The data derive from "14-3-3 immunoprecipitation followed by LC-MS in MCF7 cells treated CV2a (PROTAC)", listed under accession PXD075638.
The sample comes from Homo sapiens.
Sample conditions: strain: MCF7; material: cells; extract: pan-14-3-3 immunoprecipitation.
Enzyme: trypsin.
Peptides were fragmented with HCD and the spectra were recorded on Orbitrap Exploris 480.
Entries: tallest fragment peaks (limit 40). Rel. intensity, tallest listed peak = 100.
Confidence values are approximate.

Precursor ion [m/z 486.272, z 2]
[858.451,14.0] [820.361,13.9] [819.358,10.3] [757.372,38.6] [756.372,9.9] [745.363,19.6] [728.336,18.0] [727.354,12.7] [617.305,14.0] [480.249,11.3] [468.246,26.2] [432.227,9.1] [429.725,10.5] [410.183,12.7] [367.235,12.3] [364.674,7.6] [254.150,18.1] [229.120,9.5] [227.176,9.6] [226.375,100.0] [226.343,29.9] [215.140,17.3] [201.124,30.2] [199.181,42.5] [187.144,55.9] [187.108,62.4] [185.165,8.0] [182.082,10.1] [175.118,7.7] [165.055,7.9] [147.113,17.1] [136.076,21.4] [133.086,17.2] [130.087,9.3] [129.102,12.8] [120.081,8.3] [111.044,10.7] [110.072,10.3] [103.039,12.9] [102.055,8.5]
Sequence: IIQHFADK (99%)
Explained intensity: 28% | Species: Homo sapiens | Neutral mass: 970.529 Da | Specificity: one end was not made by the enzyme
Identified fragments: 110.072: immonium H, 120.081: immonium F, 129.102: y1-H2O, 130.087: y1-NH3, 147.113: y1, 199.181: a2, 227.176: b2, 364.674: y6-NH3++, 429.725: y7++, 480.249: y4, 617.305: y5, 727.354: y6-H2O, 728.336: y6-NH3, 745.363: y6, 858.451: y7